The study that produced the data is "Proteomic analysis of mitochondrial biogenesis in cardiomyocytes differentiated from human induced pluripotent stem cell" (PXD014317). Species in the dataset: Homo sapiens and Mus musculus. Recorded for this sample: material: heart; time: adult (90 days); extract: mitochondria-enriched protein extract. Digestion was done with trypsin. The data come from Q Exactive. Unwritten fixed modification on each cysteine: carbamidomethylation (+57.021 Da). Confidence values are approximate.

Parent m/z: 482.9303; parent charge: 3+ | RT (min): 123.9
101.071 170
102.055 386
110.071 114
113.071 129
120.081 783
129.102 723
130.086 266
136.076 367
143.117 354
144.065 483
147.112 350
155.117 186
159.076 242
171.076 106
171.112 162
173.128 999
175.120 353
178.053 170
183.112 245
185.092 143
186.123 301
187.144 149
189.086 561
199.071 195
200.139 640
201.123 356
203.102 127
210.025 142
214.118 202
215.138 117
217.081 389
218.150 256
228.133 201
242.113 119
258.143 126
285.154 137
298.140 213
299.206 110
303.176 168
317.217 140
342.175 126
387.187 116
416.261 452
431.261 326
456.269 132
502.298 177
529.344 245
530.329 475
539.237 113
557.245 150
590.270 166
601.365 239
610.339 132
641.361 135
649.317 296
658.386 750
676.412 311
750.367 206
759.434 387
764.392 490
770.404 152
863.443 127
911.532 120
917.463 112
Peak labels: 129.102: y1-H2O, 130.086: y1-NH3, 147.112: y1, 189.086: a2, 199.071: b2-H2O, 200.139: y2-H2O, 201.123: y2-NH3, 217.081: b2, 218.150: y2, 228.133: internal-GAV, 285.154: internal-AVN, 298.140: b3-H2O, 299.206: y3-H2O, 317.217: y3, 342.175: internal-GAVN, 431.261: y4, 456.269: y10-H2O++, 530.329: y5, 601.365: y6, 641.361: y7-NH3, 658.386: y7, 759.434: y8, 911.532: y10-H2O, 917.463: b10
Top hit: DTVTTGLTGAVNVAK 99%
PTMs: none; Elemental formula: C61H107N17O23; Mass error: -2.4 ppm; Matched intensity: 42%; Source protein: Perilipin-4 (Plin4, O88492); Precursor neutral mass: 1445.769 Da; Order not fixed by the main ion series: D1-T2, V3-L7